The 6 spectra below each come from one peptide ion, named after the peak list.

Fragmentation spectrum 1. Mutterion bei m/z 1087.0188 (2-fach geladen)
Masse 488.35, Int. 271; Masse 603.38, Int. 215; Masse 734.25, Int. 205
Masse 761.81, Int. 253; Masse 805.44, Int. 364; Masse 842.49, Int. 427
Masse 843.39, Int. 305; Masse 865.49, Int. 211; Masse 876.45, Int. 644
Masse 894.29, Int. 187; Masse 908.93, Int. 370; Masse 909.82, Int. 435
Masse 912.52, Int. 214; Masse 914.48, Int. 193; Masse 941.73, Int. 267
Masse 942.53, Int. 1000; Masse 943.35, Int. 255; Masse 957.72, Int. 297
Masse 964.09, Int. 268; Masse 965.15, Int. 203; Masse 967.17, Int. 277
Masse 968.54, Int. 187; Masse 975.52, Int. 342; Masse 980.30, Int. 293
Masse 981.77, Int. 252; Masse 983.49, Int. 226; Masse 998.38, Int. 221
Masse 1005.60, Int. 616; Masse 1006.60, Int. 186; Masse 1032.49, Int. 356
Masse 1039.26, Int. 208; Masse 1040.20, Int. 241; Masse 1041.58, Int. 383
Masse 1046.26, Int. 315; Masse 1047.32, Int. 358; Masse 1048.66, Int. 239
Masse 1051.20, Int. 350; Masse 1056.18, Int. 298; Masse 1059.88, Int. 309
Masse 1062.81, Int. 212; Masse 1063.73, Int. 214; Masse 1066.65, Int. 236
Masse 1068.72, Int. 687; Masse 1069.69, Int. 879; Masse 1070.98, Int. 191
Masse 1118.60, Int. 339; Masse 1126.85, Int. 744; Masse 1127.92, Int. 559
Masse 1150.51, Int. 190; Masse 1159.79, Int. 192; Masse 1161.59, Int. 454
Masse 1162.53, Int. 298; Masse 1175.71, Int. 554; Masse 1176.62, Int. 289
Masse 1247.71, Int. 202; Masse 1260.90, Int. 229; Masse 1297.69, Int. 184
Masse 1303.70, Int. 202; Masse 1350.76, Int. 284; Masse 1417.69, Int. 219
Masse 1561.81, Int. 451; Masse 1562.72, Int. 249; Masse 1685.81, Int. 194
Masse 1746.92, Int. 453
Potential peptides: {"GGLAQGQGSNGAGLEAAMDIAER": 0.99}
Monoisotopic mass: 2172.0229 Da
Bond coverage: 11 of 22
Measured neutral mass: 2172.023 Da
Ion assignments:
Masse 488.35, Int. 271 [y4]; Masse 603.38, Int. 215 [y5]; Masse 734.25, Int. 205 [unassigned]
Masse 761.81, Int. 253 [unassigned]; Masse 805.44, Int. 364 [y7]; Masse 842.49, Int. 427 [a10]
Masse 843.39, Int. 305 [unassigned]; Masse 865.49, Int. 211 [unassigned]; Masse 876.45, Int. 644 [y8]
Masse 894.29, Int. 187 [unassigned]; Masse 908.93, Int. 370 [unassigned]; Masse 909.82, Int. 435 [unassigned]
Masse 912.52, Int. 214 [unassigned]; Masse 914.48, Int. 193 [unassigned]; Masse 941.73, Int. 267 [unassigned]
Masse 942.53, Int. 1000 [unassigned]; Masse 943.35, Int. 255 [unassigned]; Masse 957.72, Int. 297 [unassigned]
Masse 964.09, Int. 268 [unassigned]; Masse 965.15, Int. 203 [unassigned]; Masse 967.17, Int. 277 [unassigned]
Masse 968.54, Int. 187 [unassigned]; Masse 975.52, Int. 342 [unassigned]; Masse 980.30, Int. 293 [unassigned]
Masse 981.77, Int. 252 [unassigned]; Masse 983.49, Int. 226 [unassigned]; Masse 998.38, Int. 221 [unassigned]
Masse 1005.60, Int. 616 [y9]; Masse 1006.60, Int. 186 [y9 13C]; Masse 1032.49, Int. 356 [unassigned]
Masse 1039.26, Int. 208 [unassigned]; Masse 1040.20, Int. 241 [unassigned]; Masse 1041.58, Int. 383 [unassigned]
Masse 1046.26, Int. 315 [unassigned]; Masse 1047.32, Int. 358 [unassigned]; Masse 1048.66, Int. 239 [unassigned]
Masse 1051.20, Int. 350 [unassigned]; Masse 1056.18, Int. 298 [unassigned]; Masse 1059.88, Int. 309 [unassigned]
Masse 1062.81, Int. 212 [unassigned]; Masse 1063.73, Int. 214 [unassigned]; Masse 1066.65, Int. 236 [unassigned]
Masse 1068.72, Int. 687 [unassigned]; Masse 1069.69, Int. 879 [unassigned]; Masse 1070.98, Int. 191 [unassigned]
Masse 1118.60, Int. 339 [y10]; Masse 1126.85, Int. 744 [unassigned]; Masse 1127.92, Int. 559 [unassigned]
Masse 1150.51, Int. 190 [unassigned]; Masse 1159.79, Int. 192 [unassigned]; Masse 1161.59, Int. 454 [unassigned]
Masse 1162.53, Int. 298 [unassigned]; Masse 1175.71, Int. 554 [y11]; Masse 1176.62, Int. 289 [y11 13C]
Masse 1247.71, Int. 202 [unassigned]; Masse 1260.90, Int. 229 [unassigned]; Masse 1297.69, Int. 184 [b15]
Masse 1303.70, Int. 202 [y13]; Masse 1350.76, Int. 284 [b16-18]; Masse 1417.69, Int. 219 [y14]
Masse 1561.81, Int. 451 [y16]; Masse 1562.72, Int. 249 [y16 13C]; Masse 1685.81, Int. 194 [b19]
Masse 1746.92, Int. 453 [y18]

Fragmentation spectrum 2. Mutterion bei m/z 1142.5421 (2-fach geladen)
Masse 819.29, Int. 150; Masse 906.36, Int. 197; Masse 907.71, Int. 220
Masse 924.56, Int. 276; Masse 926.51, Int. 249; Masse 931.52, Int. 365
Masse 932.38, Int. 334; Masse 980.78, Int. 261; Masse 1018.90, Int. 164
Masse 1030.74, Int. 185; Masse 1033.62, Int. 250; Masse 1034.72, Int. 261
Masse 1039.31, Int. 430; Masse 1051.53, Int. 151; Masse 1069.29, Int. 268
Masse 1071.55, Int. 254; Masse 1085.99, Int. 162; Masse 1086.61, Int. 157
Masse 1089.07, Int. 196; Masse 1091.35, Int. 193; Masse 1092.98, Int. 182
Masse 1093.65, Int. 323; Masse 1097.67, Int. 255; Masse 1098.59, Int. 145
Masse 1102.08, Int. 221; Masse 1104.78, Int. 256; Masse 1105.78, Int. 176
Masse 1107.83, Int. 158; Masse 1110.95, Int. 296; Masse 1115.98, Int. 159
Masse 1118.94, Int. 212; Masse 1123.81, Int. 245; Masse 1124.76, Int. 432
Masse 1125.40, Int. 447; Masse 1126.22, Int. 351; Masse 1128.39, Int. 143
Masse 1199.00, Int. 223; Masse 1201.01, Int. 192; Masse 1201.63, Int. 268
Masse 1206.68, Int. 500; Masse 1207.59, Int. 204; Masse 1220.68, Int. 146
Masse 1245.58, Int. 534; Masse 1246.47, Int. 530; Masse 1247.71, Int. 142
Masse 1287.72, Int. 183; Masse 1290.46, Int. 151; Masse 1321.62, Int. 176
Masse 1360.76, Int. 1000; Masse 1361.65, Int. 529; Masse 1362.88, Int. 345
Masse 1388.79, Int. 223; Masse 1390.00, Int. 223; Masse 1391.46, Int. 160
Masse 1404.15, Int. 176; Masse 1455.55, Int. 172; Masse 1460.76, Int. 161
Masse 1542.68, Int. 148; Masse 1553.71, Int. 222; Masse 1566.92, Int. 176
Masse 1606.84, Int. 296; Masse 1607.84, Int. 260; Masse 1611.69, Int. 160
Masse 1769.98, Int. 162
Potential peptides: {"NVLSTYFVDPNQSSQIDSNR": 0.90}
Monoisotopic mass: 2283.0768 Da
Bond coverage: 7 of 19
Measured neutral mass: 2283.070 Da
Ion assignments:
Masse 819.29, Int. 150 [y7]; Masse 906.36, Int. 197 [y8]; Masse 907.71, Int. 220 [unassigned]
Masse 924.56, Int. 276 [b8]; Masse 926.51, Int. 249 [unassigned]; Masse 931.52, Int. 365 [unassigned]
Masse 932.38, Int. 334 [unassigned]; Masse 980.78, Int. 261 [unassigned]; Masse 1018.90, Int. 164 [unassigned]
Masse 1030.74, Int. 185 [unassigned]; Masse 1033.62, Int. 250 [unassigned]; Masse 1034.72, Int. 261 [y9]
Masse 1039.31, Int. 430 [b9]; Masse 1051.53, Int. 151 [unassigned]; Masse 1069.29, Int. 268 [unassigned]
Masse 1071.55, Int. 254 [unassigned]; Masse 1085.99, Int. 162 [unassigned]; Masse 1086.61, Int. 157 [unassigned]
Masse 1089.07, Int. 196 [unassigned]; Masse 1091.35, Int. 193 [unassigned]; Masse 1092.98, Int. 182 [unassigned]
Masse 1093.65, Int. 323 [unassigned]; Masse 1097.67, Int. 255 [unassigned]; Masse 1098.59, Int. 145 [unassigned]
Masse 1102.08, Int. 221 [unassigned]; Masse 1104.78, Int. 256 [unassigned]; Masse 1105.78, Int. 176 [unassigned]
Masse 1107.83, Int. 158 [unassigned]; Masse 1110.95, Int. 296 [unassigned]; Masse 1115.98, Int. 159 [unassigned]
Masse 1118.94, Int. 212 [unassigned]; Masse 1123.81, Int. 245 [unassigned]; Masse 1124.76, Int. 432 [unassigned]
Masse 1125.40, Int. 447 [unassigned]; Masse 1126.22, Int. 351 [unassigned]; Masse 1128.39, Int. 143 [unassigned]
Masse 1199.00, Int. 223 [unassigned]; Masse 1201.01, Int. 192 [unassigned]; Masse 1201.63, Int. 268 [unassigned]
Masse 1206.68, Int. 500 [unassigned]; Masse 1207.59, Int. 204 [unassigned]; Masse 1220.68, Int. 146 [unassigned]
Masse 1245.58, Int. 534 [y11]; Masse 1246.47, Int. 530 [unassigned]; Masse 1247.71, Int. 142 [unassigned]
Masse 1287.72, Int. 183 [unassigned]; Masse 1290.46, Int. 151 [unassigned]; Masse 1321.62, Int. 176 [unassigned]
Masse 1360.76, Int. 1000 [y12]; Masse 1361.65, Int. 529 [y12 13C]; Masse 1362.88, Int. 345 [unassigned]
Masse 1388.79, Int. 223 [unassigned]; Masse 1390.00, Int. 223 [unassigned]; Masse 1391.46, Int. 160 [unassigned]
Masse 1404.15, Int. 176 [unassigned]; Masse 1455.55, Int. 172 [unassigned]; Masse 1460.76, Int. 161 [unassigned]
Masse 1542.68, Int. 148 [unassigned]; Masse 1553.71, Int. 222 [unassigned]; Masse 1566.92, Int. 176 [unassigned]
Masse 1606.84, Int. 296 [y14]; Masse 1607.84, Int. 260 [y14 13C]; Masse 1611.69, Int. 160 [unassigned]
Masse 1769.98, Int. 162 [y15]

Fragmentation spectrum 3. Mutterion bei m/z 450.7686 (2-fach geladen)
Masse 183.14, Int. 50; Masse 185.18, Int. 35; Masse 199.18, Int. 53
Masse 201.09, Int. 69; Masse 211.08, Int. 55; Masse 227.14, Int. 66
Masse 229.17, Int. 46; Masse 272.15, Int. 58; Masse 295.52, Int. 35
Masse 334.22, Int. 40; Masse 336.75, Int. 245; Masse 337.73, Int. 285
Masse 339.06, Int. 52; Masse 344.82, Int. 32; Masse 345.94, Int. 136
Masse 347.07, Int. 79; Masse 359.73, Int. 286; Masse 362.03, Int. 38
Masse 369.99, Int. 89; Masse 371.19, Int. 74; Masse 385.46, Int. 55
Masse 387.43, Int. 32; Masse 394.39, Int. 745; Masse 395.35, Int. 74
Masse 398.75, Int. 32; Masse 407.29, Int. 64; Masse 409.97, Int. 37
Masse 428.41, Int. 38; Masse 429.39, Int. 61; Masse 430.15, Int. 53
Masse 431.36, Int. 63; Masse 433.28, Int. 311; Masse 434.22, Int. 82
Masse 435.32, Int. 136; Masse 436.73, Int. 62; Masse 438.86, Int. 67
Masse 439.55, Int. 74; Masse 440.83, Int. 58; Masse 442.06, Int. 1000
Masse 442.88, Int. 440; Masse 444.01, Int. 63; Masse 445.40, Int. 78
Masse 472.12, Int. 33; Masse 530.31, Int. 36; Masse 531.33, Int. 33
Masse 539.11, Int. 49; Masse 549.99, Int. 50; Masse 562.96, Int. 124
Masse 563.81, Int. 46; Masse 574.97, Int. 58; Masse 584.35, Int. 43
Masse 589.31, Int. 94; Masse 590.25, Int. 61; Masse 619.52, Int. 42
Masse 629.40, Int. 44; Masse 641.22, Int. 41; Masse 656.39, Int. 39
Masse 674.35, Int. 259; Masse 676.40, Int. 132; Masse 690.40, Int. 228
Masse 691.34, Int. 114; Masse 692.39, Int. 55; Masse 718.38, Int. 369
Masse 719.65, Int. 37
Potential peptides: {"LPTFAVPR": 0.99}
Monoisotopic mass: 899.5229 Da
Bond coverage: 5 of 7
Measured neutral mass: 899.523 Da
Ion assignments:
Masse 183.14, Int. 50 [a2]; Masse 185.18, Int. 35 [unassigned]; Masse 199.18, Int. 53 [unassigned]
Masse 201.09, Int. 69 [unassigned]; Masse 211.08, Int. 55 [b2]; Masse 227.14, Int. 66 [unassigned]
Masse 229.17, Int. 46 [unassigned]; Masse 272.15, Int. 58 [y2]; Masse 295.52, Int. 35 [unassigned]
Masse 334.22, Int. 40 [unassigned]; Masse 336.75, Int. 245 [y6-18^2]; Masse 337.73, Int. 285 [unassigned]
Masse 339.06, Int. 52 [unassigned]; Masse 344.82, Int. 32 [unassigned]; Masse 345.94, Int. 136 [y6^2]
Masse 347.07, Int. 79 [unassigned]; Masse 359.73, Int. 286 [unassigned]; Masse 362.03, Int. 38 [unassigned]
Masse 369.99, Int. 89 [unassigned]; Masse 371.19, Int. 74 [unassigned]; Masse 385.46, Int. 55 [unassigned]
Masse 387.43, Int. 32 [unassigned]; Masse 394.39, Int. 745 [y7^2]; Masse 395.35, Int. 74 [unassigned]
Masse 398.75, Int. 32 [unassigned]; Masse 407.29, Int. 64 [unassigned]; Masse 409.97, Int. 37 [unassigned]
Masse 428.41, Int. 38 [unassigned]; Masse 429.39, Int. 61 [unassigned]; Masse 430.15, Int. 53 [unassigned]
Masse 431.36, Int. 63 [unassigned]; Masse 433.28, Int. 311 [unassigned]; Masse 434.22, Int. 82 [unassigned]
Masse 435.32, Int. 136 [unassigned]; Masse 436.73, Int. 62 [unassigned]; Masse 438.86, Int. 67 [unassigned]
Masse 439.55, Int. 74 [unassigned]; Masse 440.83, Int. 58 [unassigned]; Masse 442.06, Int. 1000 [unassigned]
Masse 442.88, Int. 440 [unassigned]; Masse 444.01, Int. 63 [unassigned]; Masse 445.40, Int. 78 [unassigned]
Masse 472.12, Int. 33 [unassigned]; Masse 530.31, Int. 36 [b5]; Masse 531.33, Int. 33 [unassigned]
Masse 539.11, Int. 49 [unassigned]; Masse 549.99, Int. 50 [unassigned]; Masse 562.96, Int. 124 [unassigned]
Masse 563.81, Int. 46 [unassigned]; Masse 574.97, Int. 58 [unassigned]; Masse 584.35, Int. 43 [unassigned]
Masse 589.31, Int. 94 [y5]; Masse 590.25, Int. 61 [unassigned]; Masse 619.52, Int. 42 [unassigned]
Masse 629.40, Int. 44 [b6]; Masse 641.22, Int. 41 [unassigned]; Masse 656.39, Int. 39 [unassigned]
Masse 674.35, Int. 259 [unassigned]; Masse 676.40, Int. 132 [unassigned]; Masse 690.40, Int. 228 [y6]
Masse 691.34, Int. 114 [y6 13C]; Masse 692.39, Int. 55 [unassigned]; Masse 718.38, Int. 369 [unassigned]
Masse 719.65, Int. 37 [unassigned]

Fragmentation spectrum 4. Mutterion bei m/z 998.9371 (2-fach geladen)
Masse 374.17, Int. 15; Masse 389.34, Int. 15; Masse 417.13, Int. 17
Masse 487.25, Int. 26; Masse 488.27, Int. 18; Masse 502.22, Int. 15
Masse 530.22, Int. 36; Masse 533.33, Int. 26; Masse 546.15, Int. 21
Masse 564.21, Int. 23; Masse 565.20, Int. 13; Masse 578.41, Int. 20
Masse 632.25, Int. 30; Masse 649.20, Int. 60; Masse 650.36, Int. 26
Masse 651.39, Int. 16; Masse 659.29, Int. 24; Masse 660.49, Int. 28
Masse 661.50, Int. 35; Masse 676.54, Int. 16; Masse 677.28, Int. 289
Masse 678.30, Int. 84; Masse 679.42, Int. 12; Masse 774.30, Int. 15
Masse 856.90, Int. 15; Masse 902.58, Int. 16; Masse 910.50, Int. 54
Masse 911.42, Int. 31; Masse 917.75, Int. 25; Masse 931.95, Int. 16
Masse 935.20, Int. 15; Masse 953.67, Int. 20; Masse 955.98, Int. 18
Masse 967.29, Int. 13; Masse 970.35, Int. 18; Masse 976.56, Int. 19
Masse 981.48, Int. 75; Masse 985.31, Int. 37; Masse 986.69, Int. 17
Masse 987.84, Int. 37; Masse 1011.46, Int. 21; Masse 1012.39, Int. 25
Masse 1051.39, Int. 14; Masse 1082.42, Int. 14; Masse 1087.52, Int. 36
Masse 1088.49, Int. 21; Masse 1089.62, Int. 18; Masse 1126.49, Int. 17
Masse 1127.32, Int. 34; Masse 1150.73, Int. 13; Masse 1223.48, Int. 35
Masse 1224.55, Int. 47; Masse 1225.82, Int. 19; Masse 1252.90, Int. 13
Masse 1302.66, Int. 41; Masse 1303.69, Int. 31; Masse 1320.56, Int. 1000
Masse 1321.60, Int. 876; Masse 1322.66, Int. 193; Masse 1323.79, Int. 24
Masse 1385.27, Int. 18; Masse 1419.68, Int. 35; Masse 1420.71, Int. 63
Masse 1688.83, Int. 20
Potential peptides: {"LGDEYVPPDTPEGDSDYK": 0.90}
Monoisotopic mass: 1995.8585 Da
Bond coverage: 5 of 17
Measured neutral mass: 1995.860 Da
Ion assignments:
Masse 374.17, Int. 15 [unassigned]; Masse 389.34, Int. 15 [unassigned]; Masse 417.13, Int. 17 [unassigned]
Masse 487.25, Int. 26 [unassigned]; Masse 488.27, Int. 18 [unassigned]; Masse 502.22, Int. 15 [unassigned]
Masse 530.22, Int. 36 [unassigned]; Masse 533.33, Int. 26 [unassigned]; Masse 546.15, Int. 21 [unassigned]
Masse 564.21, Int. 23 [unassigned]; Masse 565.20, Int. 13 [unassigned]; Masse 578.41, Int. 20 [unassigned]
Masse 632.25, Int. 30 [unassigned]; Masse 649.20, Int. 60 [a6]; Masse 650.36, Int. 26 [unassigned]
Masse 651.39, Int. 16 [unassigned]; Masse 659.29, Int. 24 [b6-18]; Masse 660.49, Int. 28 [unassigned]
Masse 661.50, Int. 35 [unassigned]; Masse 676.54, Int. 16 [unassigned]; Masse 677.28, Int. 289 [b6]
Masse 678.30, Int. 84 [b6 13C]; Masse 679.42, Int. 12 [unassigned]; Masse 774.30, Int. 15 [unassigned]
Masse 856.90, Int. 15 [unassigned]; Masse 902.58, Int. 16 [unassigned]; Masse 910.50, Int. 54 [y8]
Masse 911.42, Int. 31 [y8 13C]; Masse 917.75, Int. 25 [unassigned]; Masse 931.95, Int. 16 [unassigned]
Masse 935.20, Int. 15 [unassigned]; Masse 953.67, Int. 20 [unassigned]; Masse 955.98, Int. 18 [unassigned]
Masse 967.29, Int. 13 [unassigned]; Masse 970.35, Int. 18 [unassigned]; Masse 976.56, Int. 19 [unassigned]
Masse 981.48, Int. 75 [unassigned]; Masse 985.31, Int. 37 [unassigned]; Masse 986.69, Int. 17 [unassigned]
Masse 987.84, Int. 37 [unassigned]; Masse 1011.46, Int. 21 [y9]; Masse 1012.39, Int. 25 [unassigned]
Masse 1051.39, Int. 14 [unassigned]; Masse 1082.42, Int. 14 [unassigned]; Masse 1087.52, Int. 36 [b10]
Masse 1088.49, Int. 21 [b10 13C]; Masse 1089.62, Int. 18 [unassigned]; Masse 1126.49, Int. 17 [unassigned]
Masse 1127.32, Int. 34 [unassigned]; Masse 1150.73, Int. 13 [unassigned]; Masse 1223.48, Int. 35 [y11]
Masse 1224.55, Int. 47 [unassigned]; Masse 1225.82, Int. 19 [unassigned]; Masse 1252.90, Int. 13 [unassigned]
Masse 1302.66, Int. 41 [y12-18]; Masse 1303.69, Int. 31 [y12-18 13C]; Masse 1320.56, Int. 1000 [y12]
Masse 1321.60, Int. 876 [y12 13C]; Masse 1322.66, Int. 193 [unassigned]; Masse 1323.79, Int. 24 [unassigned]
Masse 1385.27, Int. 18 [unassigned]; Masse 1419.68, Int. 35 [y13]; Masse 1420.71, Int. 63 [unassigned]
Masse 1688.83, Int. 20 [unassigned]

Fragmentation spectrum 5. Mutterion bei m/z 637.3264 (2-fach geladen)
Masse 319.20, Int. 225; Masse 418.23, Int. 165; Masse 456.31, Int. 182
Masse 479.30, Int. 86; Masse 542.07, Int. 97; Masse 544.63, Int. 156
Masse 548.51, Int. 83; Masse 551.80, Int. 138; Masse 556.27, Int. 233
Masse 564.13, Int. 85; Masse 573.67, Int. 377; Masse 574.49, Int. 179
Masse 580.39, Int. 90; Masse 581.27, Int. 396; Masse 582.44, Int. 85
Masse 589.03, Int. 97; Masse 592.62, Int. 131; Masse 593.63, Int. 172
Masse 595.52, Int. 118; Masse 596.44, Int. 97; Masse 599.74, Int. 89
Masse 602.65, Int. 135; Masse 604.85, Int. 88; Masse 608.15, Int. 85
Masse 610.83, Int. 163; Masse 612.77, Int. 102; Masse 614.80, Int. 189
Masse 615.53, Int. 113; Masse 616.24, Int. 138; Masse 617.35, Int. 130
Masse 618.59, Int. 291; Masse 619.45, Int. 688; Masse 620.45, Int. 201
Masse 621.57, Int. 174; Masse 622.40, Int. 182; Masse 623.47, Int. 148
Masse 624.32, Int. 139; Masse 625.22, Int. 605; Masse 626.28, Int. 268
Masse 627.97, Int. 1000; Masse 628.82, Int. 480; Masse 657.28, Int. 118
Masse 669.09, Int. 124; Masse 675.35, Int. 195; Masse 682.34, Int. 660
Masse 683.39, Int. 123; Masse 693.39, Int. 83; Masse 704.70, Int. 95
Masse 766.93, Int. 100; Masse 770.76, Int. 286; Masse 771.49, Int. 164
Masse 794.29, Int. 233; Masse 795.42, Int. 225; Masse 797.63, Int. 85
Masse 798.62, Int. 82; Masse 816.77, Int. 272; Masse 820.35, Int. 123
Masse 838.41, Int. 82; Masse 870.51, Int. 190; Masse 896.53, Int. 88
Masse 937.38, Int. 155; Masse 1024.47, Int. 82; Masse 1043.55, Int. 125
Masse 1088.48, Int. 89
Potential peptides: {"ETFTLTYVSGR": 0.99}
Monoisotopic mass: 1272.6350 Da
Bond coverage: 7 of 10
Measured neutral mass: 1272.638 Da
Ion assignments:
Masse 319.20, Int. 225 [y3]; Masse 418.23, Int. 165 [y4]; Masse 456.31, Int. 182 [unassigned]
Masse 479.30, Int. 86 [b4]; Masse 542.07, Int. 97 [unassigned]; Masse 544.63, Int. 156 [unassigned]
Masse 548.51, Int. 83 [unassigned]; Masse 551.80, Int. 138 [unassigned]; Masse 556.27, Int. 233 [unassigned]
Masse 564.13, Int. 85 [unassigned]; Masse 573.67, Int. 377 [unassigned]; Masse 574.49, Int. 179 [unassigned]
Masse 580.39, Int. 90 [unassigned]; Masse 581.27, Int. 396 [y5]; Masse 582.44, Int. 85 [y5 13C]
Masse 589.03, Int. 97 [unassigned]; Masse 592.62, Int. 131 [unassigned]; Masse 593.63, Int. 172 [unassigned]
Masse 595.52, Int. 118 [unassigned]; Masse 596.44, Int. 97 [unassigned]; Masse 599.74, Int. 89 [unassigned]
Masse 602.65, Int. 135 [unassigned]; Masse 604.85, Int. 88 [unassigned]; Masse 608.15, Int. 85 [unassigned]
Masse 610.83, Int. 163 [unassigned]; Masse 612.77, Int. 102 [unassigned]; Masse 614.80, Int. 189 [unassigned]
Masse 615.53, Int. 113 [unassigned]; Masse 616.24, Int. 138 [unassigned]; Masse 617.35, Int. 130 [unassigned]
Masse 618.59, Int. 291 [unassigned]; Masse 619.45, Int. 688 [unassigned]; Masse 620.45, Int. 201 [unassigned]
Masse 621.57, Int. 174 [unassigned]; Masse 622.40, Int. 182 [unassigned]; Masse 623.47, Int. 148 [unassigned]
Masse 624.32, Int. 139 [unassigned]; Masse 625.22, Int. 605 [unassigned]; Masse 626.28, Int. 268 [unassigned]
Masse 627.97, Int. 1000 [precursor-18^2]; Masse 628.82, Int. 480 [unassigned]; Masse 657.28, Int. 118 [unassigned]
Masse 669.09, Int. 124 [unassigned]; Masse 675.35, Int. 195 [b6-18]; Masse 682.34, Int. 660 [y6]
Masse 683.39, Int. 123 [y6 13C]; Masse 693.39, Int. 83 [b6]; Masse 704.70, Int. 95 [unassigned]
Masse 766.93, Int. 100 [unassigned]; Masse 770.76, Int. 286 [unassigned]; Masse 771.49, Int. 164 [unassigned]
Masse 794.29, Int. 233 [unassigned]; Masse 795.42, Int. 225 [y7]; Masse 797.63, Int. 85 [unassigned]
Masse 798.62, Int. 82 [unassigned]; Masse 816.77, Int. 272 [unassigned]; Masse 820.35, Int. 123 [unassigned]
Masse 838.41, Int. 82 [b7-18]; Masse 870.51, Int. 190 [unassigned]; Masse 896.53, Int. 88 [y8]
Masse 937.38, Int. 155 [unassigned]; Masse 1024.47, Int. 82 [b9-18]; Masse 1043.55, Int. 125 [y9]
Masse 1088.48, Int. 89 [unassigned]

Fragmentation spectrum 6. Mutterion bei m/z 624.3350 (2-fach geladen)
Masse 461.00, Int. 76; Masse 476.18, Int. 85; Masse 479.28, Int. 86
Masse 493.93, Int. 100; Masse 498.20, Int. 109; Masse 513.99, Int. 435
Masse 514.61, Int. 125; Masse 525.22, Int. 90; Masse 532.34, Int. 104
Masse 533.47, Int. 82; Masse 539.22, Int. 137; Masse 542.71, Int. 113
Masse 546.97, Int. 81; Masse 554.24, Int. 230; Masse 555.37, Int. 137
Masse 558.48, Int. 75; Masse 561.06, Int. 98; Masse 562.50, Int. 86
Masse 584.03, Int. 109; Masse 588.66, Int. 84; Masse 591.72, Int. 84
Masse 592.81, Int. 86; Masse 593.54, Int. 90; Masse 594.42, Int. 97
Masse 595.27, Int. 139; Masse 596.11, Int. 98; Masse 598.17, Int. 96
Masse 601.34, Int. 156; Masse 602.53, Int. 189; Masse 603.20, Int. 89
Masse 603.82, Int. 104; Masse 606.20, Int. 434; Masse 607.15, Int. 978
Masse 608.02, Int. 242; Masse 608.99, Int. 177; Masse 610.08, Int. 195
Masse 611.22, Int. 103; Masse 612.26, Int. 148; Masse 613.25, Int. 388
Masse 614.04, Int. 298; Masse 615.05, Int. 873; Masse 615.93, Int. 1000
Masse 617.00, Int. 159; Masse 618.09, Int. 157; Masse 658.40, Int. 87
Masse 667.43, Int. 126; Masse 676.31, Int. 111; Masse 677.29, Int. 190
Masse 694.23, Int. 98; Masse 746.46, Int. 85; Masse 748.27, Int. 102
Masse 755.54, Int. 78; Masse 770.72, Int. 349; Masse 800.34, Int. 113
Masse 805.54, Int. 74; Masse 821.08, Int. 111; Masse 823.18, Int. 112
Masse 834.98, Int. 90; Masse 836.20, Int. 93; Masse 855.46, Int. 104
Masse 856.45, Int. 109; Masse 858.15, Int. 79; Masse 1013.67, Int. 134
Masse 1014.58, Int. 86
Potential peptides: {"SFSATSIPNPVK": 0.90}
Monoisotopic mass: 1246.6558 Da
Bond coverage: 4 of 11
Measured neutral mass: 1246.655 Da
Ion assignments:
Masse 461.00, Int. 76 [unassigned]; Masse 476.18, Int. 85 [b5-18]; Masse 479.28, Int. 86 [unassigned]
Masse 493.93, Int. 100 [unassigned]; Masse 498.20, Int. 109 [unassigned]; Masse 513.99, Int. 435 [unassigned]
Masse 514.61, Int. 125 [unassigned]; Masse 525.22, Int. 90 [unassigned]; Masse 532.34, Int. 104 [unassigned]
Masse 533.47, Int. 82 [unassigned]; Masse 539.22, Int. 137 [unassigned]; Masse 542.71, Int. 113 [unassigned]
Masse 546.97, Int. 81 [unassigned]; Masse 554.24, Int. 230 [y5]; Masse 555.37, Int. 137 [unassigned]
Masse 558.48, Int. 75 [unassigned]; Masse 561.06, Int. 98 [unassigned]; Masse 562.50, Int. 86 [unassigned]
Masse 584.03, Int. 109 [unassigned]; Masse 588.66, Int. 84 [unassigned]; Masse 591.72, Int. 84 [unassigned]
Masse 592.81, Int. 86 [unassigned]; Masse 593.54, Int. 90 [unassigned]; Masse 594.42, Int. 97 [unassigned]
Masse 595.27, Int. 139 [unassigned]; Masse 596.11, Int. 98 [unassigned]; Masse 598.17, Int. 96 [unassigned]
Masse 601.34, Int. 156 [unassigned]; Masse 602.53, Int. 189 [unassigned]; Masse 603.20, Int. 89 [unassigned]
Masse 603.82, Int. 104 [unassigned]; Masse 606.20, Int. 434 [unassigned]; Masse 607.15, Int. 978 [unassigned]
Masse 608.02, Int. 242 [unassigned]; Masse 608.99, Int. 177 [unassigned]; Masse 610.08, Int. 195 [unassigned]
Masse 611.22, Int. 103 [unassigned]; Masse 612.26, Int. 148 [unassigned]; Masse 613.25, Int. 388 [unassigned]
Masse 614.04, Int. 298 [unassigned]; Masse 615.05, Int. 873 [precursor-18^2]; Masse 615.93, Int. 1000 [unassigned]
Masse 617.00, Int. 159 [unassigned]; Masse 618.09, Int. 157 [unassigned]; Masse 658.40, Int. 87 [unassigned]
Masse 667.43, Int. 126 [y6]; Masse 676.31, Int. 111 [b7-18]; Masse 677.29, Int. 190 [unassigned]
Masse 694.23, Int. 98 [b7]; Masse 746.46, Int. 85 [unassigned]; Masse 748.27, Int. 102 [unassigned]
Masse 755.54, Int. 78 [unassigned]; Masse 770.72, Int. 349 [unassigned]; Masse 800.34, Int. 113 [unassigned]
Masse 805.54, Int. 74 [unassigned]; Masse 821.08, Int. 111 [unassigned]; Masse 823.18, Int. 112 [unassigned]
Masse 834.98, Int. 90 [unassigned]; Masse 836.20, Int. 93 [unassigned]; Masse 855.46, Int. 104 [y8]
Masse 856.45, Int. 109 [unassigned]; Masse 858.15, Int. 79 [unassigned]; Masse 1013.67, Int. 134 [y10]
Masse 1014.58, Int. 86 [y10 13C]

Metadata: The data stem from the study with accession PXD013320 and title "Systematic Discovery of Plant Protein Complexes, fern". The sample under study is from Ceratopteris richardii. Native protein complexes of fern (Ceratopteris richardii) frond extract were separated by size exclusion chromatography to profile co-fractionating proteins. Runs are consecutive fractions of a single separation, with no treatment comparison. Digested with trypsin. Instrument = Orbitrap Fusion. The fragment scans are low resolution (about ±0.5 m/z).